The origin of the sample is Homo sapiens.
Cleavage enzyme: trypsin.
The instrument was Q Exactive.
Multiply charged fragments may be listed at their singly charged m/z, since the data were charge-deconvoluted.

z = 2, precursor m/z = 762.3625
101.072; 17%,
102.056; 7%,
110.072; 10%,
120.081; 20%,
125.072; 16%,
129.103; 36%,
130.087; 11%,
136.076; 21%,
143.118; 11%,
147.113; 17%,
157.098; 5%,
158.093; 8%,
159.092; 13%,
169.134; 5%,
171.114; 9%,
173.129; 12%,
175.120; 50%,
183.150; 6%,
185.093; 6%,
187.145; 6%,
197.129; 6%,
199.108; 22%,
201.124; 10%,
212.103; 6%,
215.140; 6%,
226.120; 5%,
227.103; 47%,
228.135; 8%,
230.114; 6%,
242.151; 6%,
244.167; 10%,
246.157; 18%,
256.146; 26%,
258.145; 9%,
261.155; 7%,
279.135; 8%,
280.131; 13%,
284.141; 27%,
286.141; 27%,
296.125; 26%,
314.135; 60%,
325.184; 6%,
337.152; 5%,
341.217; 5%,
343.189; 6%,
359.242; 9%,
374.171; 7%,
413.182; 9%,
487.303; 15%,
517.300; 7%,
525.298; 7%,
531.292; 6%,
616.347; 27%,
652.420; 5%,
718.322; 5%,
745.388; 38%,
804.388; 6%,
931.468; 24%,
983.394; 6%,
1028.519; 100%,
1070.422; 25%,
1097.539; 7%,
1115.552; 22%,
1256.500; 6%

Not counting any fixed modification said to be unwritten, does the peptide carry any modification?
Yes, this peptide carries cyclisation to pyroglutamate on the N-terminus.

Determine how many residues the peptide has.
13 amino acid residues.

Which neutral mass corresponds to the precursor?
1522.710 Da [(m/z − 1.00728) × 2].

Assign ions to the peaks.
101.072 immonium Q; 102.056 immonium E; 158.093 y1-NH3; 159.092 immonium W; 175.120 y1; 246.157 y2; 280.131 b3; 296.125 internal PES-H2O; 314.135 internal PES; 359.242 y3; 413.182 internal PWE; 487.303 y4; 616.347 y5; 745.388 y6; 931.468 y7; 1028.519 y8; 1097.539 y9-H2O; 1115.552 y9

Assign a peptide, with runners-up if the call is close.
(-17.03)-QAPESPWEEQLAR
Conf.: secure, 99%

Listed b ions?
b3.

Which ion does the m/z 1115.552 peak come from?
m/z 1115.552 is assigned as y9, that is, the last 9 residues (SPWEEQLAR), charge 1+.